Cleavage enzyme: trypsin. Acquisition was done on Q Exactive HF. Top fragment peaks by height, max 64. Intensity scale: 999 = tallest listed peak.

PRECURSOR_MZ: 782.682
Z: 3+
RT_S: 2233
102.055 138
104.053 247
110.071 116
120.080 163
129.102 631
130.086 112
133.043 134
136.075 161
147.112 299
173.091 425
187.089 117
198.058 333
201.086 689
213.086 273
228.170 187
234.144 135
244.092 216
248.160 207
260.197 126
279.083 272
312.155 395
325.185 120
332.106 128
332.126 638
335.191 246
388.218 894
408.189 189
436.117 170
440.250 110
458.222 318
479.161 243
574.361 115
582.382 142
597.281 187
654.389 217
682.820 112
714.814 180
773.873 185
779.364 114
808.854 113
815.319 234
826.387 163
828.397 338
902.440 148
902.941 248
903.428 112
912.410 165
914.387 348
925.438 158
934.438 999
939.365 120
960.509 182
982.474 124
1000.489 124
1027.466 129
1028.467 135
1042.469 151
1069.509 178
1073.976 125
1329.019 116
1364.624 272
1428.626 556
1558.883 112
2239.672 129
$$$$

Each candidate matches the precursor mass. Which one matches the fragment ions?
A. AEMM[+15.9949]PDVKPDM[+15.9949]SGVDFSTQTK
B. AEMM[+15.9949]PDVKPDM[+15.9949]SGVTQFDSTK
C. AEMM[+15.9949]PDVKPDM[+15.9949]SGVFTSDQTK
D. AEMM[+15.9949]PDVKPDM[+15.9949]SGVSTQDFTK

Answer: B, AEMM[+15.9949]PDVKPDM[+15.9949]SGVTQFDSTK. The counts of b and y ions that match are 12 for A, 14 for B, 12 for C and 12 for D.

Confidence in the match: almost certain
What each peak is: {"Imm-E": 102.055, "Imm-M": 104.053, "Imm-F": 120.080, "y1-H2O": 129.102, "y1-NH3": 130.086, "y1": 147.112, "a2": 173.091, "b2": 201.086, "int(PD)": 213.086, "int(VK)": 228.170, "y2": 248.160, "int(MM[+15.9949])": 279.083, "int(PDV)": 312.155, "b3": 332.126, "y3": 335.191, "int(PDVK)": 440.250, "b4": 479.161, "y5": 597.281, "y13-CH4SO²⁺": 682.820, "y13²⁺": 714.814, "y7": 826.387, "y15²⁺": 828.397, "y17-CH4SO²⁺": 902.440, "y17-CH4SO²⁺ iso1": 902.941, "y17-H2O²⁺": 925.438, "y17²⁺": 934.438, "y9": 982.474, "y10": 1069.509, "y13-CH4SO": 1364.624, "y13": 1428.626}